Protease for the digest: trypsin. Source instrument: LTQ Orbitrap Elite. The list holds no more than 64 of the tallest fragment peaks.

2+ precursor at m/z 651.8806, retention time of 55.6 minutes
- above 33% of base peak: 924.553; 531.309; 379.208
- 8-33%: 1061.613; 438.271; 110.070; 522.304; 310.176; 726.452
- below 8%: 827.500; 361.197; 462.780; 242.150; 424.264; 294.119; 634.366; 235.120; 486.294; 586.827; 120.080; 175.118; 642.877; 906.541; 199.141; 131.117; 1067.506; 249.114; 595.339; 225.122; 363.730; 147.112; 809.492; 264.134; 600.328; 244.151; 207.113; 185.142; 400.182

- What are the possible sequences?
    LQHPTPVLLER, probability 99%

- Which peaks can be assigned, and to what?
  110.070  imm. H
175.118  y1
225.122  b2-NH3
235.120  HP internal
242.150  b2
361.197  b3-H2O
363.730  y6++
379.208  b3
462.780  y8++
522.304  y9-H2O++
531.309  y9++
586.827  y10-NH3++
595.339  y10++
642.877  precursor-H2O++
726.452  y6
809.492  y7-H2O
827.500  y7
906.541  y8-H2O
924.553  y8
1061.613  y9

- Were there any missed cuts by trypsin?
  No.

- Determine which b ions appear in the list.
  b2 and b3.

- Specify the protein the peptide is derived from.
  SET domain-containing protein (POCTA_138.1.T1050052, A0A8S1WU67, Paramecium octaurelia), residues 79 to 89.